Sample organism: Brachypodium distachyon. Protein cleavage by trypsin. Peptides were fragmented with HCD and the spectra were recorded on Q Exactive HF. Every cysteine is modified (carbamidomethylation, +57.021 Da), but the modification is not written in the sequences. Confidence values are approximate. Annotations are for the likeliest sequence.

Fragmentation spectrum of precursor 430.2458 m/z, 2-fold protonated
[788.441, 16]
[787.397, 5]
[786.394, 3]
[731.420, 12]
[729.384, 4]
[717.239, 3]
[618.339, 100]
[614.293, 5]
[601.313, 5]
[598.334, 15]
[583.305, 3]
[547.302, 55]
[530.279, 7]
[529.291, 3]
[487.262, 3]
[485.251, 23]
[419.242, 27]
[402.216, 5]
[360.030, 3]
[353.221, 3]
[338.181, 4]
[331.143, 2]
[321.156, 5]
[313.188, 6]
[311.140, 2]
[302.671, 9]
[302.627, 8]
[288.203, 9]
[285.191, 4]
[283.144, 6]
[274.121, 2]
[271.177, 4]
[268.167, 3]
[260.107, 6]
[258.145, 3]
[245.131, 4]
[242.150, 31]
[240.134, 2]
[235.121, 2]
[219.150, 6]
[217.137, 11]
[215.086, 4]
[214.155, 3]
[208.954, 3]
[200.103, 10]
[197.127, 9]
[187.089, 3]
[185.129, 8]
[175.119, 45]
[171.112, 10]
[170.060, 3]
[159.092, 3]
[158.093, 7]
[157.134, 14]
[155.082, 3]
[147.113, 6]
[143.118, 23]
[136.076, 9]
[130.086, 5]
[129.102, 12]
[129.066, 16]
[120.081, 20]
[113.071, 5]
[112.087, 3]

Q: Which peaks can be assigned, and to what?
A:
- 175.119: y1 +R
- 288.203: y2 +L
- 419.242: y3 +M
- 547.302: y4 +Q
- 618.339: y5 +A
- 731.420: y6 +L
- 788.441: y7 +G
- 129.066: b2 +AG
- 242.150: b3 +L
- 313.188: b4 +A
- 158.093: y1-NH3
- 271.177: y2-NH3
- 402.216: y3-NH3
- 529.291: y4-H2O
- 530.279: y4-NH3
- 601.313: y5-NH3
- 214.155: a3
- 285.191: a4
- 143.118: int(GL-CO)
- 157.134: int(LA-CO)
- 171.112: int(GL)
- 185.129: int(LA)
- 200.103: int(AQ)
- 217.137: int(ML-CO)
- 245.131: int(ML)
- 260.107: int(QM)
- 331.143: int(AQM)
- 112.087: Imm-R-NH3

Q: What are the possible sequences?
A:
  AGLAQMLR | 0.99